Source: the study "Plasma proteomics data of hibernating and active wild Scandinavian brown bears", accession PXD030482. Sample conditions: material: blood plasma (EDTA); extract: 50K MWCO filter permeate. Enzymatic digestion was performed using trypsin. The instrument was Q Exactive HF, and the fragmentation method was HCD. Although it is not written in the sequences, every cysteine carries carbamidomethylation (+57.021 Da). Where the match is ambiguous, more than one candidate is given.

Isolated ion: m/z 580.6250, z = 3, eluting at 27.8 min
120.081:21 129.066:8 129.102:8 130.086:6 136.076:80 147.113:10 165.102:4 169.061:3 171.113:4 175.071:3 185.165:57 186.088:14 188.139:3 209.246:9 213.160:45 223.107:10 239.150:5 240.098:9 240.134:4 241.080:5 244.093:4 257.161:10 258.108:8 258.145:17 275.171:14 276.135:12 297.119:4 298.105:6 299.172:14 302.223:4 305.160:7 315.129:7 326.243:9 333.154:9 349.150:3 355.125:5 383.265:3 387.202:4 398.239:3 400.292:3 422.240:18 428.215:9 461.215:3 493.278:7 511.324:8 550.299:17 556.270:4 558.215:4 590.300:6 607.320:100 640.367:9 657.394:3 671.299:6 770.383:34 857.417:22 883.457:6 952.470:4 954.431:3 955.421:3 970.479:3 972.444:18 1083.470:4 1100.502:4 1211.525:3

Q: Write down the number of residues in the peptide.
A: Length: 16 residues.

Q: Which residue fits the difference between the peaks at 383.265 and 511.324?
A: Subtraction gives 128.059, which matches the residue mass of glutamine (Q) (128.059).

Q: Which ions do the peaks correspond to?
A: imm F = 120.081; GA internal = 129.066; y1-H2O = 129.102; y1-NH3 = 130.086; imm Y = 136.076; y1 = 147.113; LG internal = 171.113; a2 = 185.165; GQ internal = 186.088; b2 = 213.160; QE-H2O internal = 240.098; QD internal = 244.093; y2-H2O = 257.161; QE internal = 258.108; y2-NH3 = 258.145; y2 = 275.171; FQ internal = 276.135; GQE-H2O internal = 297.119; LGQ internal = 299.172; GQE internal = 315.129; b3 = 326.243; GGAF internal = 333.154; YGGA internal = 349.150; b4 = 383.265; VLGQ internal = 398.239; y3 = 422.240; LGQE internal = 428.215; y4 = 493.278; b5 = 511.324; y5 = 550.299; y6 = 607.320; b6 = 640.367; y7 = 770.383; y8 = 857.417; b8 = 883.457; b9-H2O = 952.470; y9-H2O = 954.431; y9-NH3 = 955.421; b9 = 970.479; y9 = 972.444; y10-NH3 = 1083.470; y10 = 1100.502; y11-H2O = 1211.525

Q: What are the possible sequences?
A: IVLGQEQDSYGGAFQK [99%]